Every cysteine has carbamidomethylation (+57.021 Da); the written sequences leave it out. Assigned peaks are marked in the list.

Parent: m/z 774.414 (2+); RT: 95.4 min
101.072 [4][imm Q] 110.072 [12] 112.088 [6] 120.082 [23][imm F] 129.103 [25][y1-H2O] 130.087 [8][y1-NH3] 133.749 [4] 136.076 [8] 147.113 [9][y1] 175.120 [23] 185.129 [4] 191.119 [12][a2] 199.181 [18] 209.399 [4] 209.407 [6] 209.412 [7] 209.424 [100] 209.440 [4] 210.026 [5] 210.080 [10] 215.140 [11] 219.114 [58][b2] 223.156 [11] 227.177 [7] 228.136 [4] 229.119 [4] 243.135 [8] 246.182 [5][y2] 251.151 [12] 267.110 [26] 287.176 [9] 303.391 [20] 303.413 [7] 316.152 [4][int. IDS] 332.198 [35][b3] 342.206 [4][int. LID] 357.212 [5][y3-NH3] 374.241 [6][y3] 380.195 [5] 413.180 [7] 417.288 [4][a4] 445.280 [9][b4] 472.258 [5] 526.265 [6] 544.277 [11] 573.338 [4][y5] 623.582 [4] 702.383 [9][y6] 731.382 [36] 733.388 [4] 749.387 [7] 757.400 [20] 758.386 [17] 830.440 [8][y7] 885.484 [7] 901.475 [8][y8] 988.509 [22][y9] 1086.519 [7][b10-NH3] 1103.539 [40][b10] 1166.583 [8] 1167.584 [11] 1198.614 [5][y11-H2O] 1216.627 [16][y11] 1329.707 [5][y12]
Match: FALIDSAQEQAQVK (confidence 99%)
Formula: C68H110N18O23
Calculated mass: 1546.7991 Da
Bonds covered: 12 of 13
Measured neutral mass: 1546.813 Da

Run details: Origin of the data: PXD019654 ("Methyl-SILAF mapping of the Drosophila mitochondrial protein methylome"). The sample was obtained from Drosophila melanogaster. Proteolysis: trypsin. Fragmentation was carried out by HCD.